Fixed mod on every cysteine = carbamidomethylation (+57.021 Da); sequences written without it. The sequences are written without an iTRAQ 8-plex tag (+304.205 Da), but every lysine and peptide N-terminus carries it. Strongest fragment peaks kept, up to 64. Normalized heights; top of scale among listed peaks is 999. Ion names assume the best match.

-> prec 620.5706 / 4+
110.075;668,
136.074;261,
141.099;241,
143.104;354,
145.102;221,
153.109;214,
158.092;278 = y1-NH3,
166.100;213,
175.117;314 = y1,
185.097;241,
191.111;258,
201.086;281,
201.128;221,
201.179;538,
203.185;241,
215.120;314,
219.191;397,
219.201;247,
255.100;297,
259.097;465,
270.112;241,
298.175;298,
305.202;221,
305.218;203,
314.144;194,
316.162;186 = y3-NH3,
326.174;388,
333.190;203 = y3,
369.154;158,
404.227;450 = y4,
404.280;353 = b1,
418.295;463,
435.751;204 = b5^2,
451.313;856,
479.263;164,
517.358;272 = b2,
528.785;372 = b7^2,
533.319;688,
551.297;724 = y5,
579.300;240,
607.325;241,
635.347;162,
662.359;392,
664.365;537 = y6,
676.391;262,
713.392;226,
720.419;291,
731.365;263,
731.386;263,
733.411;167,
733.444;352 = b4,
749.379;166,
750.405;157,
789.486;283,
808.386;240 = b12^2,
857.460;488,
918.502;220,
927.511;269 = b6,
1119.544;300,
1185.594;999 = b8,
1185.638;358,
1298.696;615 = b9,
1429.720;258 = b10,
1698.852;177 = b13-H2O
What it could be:
- VITDHGEELMADTVLFATGR, very high
Mods: only the fixed ones; Chemical formula: C101[13C]7H175N28[15N]O35S; Theoretical neutral mass: 2478.2731 Da; Share of listed intensity explained: 33%; Bond coverage: 15 of 19; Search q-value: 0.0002; Precursor neutral mass: 2478.253 Da

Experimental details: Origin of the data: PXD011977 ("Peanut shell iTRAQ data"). Organism(s): Arachis hypogaea. Experimental condition: run type: fraction series; material: shell; extract: high-pH reversed-phase peptide fraction; itraq channels: mixed treatment conditions. Proteins were digested with trypsin. Source instrument: TripleTOF 5600.